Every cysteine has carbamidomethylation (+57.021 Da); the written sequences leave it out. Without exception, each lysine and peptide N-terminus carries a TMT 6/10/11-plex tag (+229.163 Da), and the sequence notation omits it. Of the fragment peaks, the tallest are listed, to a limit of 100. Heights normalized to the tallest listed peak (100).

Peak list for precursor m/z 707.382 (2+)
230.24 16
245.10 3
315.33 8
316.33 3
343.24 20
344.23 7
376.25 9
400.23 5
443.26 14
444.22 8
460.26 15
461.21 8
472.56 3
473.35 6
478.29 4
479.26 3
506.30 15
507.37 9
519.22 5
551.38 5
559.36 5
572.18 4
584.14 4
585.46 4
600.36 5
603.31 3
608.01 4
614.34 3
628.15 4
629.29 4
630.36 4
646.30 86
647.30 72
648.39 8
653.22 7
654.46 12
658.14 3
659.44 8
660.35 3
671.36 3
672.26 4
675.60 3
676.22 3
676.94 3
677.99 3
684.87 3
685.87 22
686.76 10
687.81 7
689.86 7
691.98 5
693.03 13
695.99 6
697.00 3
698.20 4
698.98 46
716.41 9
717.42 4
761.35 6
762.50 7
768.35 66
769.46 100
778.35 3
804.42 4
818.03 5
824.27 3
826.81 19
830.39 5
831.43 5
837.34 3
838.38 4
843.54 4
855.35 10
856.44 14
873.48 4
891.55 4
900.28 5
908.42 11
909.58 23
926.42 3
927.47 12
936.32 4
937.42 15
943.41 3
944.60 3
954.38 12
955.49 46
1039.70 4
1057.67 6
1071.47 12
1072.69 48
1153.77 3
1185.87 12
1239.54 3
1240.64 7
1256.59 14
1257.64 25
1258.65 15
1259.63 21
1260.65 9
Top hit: LYFDSVPTSR - 99%
Chemical formula: C62[13C]4H101N14[15N]O19
Neutral mass: 1412.749 Da
Termini: one end was not made by the enzyme
Order not shown by the fragments: P7-S9
Labelled peaks:
646.30  y6
768.35  b4
343.24  b1
506.30  b2
460.26  y4
443.26  y4-NH3
954.38  b6
1071.47  y9
908.42  y8
855.35  b5
761.35  y7
559.36  y5
629.29  y6-NH3
478.29  a2
1239.54  b9
837.34  b5-H2O
245.10  y2-NH3

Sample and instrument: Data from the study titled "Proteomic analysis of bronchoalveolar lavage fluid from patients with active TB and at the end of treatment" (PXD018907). The biological source of the sample is Homo sapiens. Experimental condition: material: bronchoalveolar lavage fluid supernatant; mixed groups: active TB pretreatment and end of treatment in one TMT set; extract: albumin and IgG depleted, C18 StageTip fractionated peptides; fraction: fraction 5. Protein digestion was performed with trypsin. The fragmentation method was CID, and the measurements were made on Orbitrap Fusion Lumos. The fragment scans are low resolution (about ±0.5 m/z).